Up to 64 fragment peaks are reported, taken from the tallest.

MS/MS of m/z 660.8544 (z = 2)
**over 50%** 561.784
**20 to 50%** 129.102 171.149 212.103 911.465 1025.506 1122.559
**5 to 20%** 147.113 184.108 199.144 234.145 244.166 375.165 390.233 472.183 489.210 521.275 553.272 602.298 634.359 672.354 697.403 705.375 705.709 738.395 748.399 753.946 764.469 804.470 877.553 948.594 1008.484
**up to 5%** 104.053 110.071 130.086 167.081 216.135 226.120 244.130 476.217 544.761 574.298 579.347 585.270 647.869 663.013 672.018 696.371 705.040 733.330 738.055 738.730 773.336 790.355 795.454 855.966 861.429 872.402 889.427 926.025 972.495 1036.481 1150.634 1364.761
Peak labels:
147.113: y1
234.145: y2
390.233: y4
521.275: y5
634.359: y6
748.399: y7
911.465: y8
1025.506: y9
1122.559: y10
561.784: y10^2+
199.144: b2
129.102: y1-H2O
130.086: y1-NH3
216.135: y2-H2O
1008.484: y9-NH3
553.272: y10-NH3^2+
171.149: a2
184.108: int PN-CO
212.103: int PN
226.120: int GVS-H2O
244.130: int GVS
375.165: int PNY
489.210: int PNYN
733.330: int PNYNLM
104.053: Imm-M
Potential peptides:
* VVPNYNLMGVSK: 99%
Formula: C59H97N15O17S | Calculated mass: 1319.6908 Da | Precursor mass error: +2.6 ppm | Explained intensity: 71% | Bonds covered: 9 of 11 | Precursor neutral mass: 1319.694 Da | Stretches of unproven order: G9-V10

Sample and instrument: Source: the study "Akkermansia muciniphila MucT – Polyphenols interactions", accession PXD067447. Sample from Akkermansia muciniphila ATCC BAA-835. The sample: strain: MucT (ATCC BAA-835); material: cells; medium: basal medium; treatment: vehicle control; time: 12 h. Digest: trypsin. MS2 spectra: HCD, acquired on Orbitrap Exploris 480.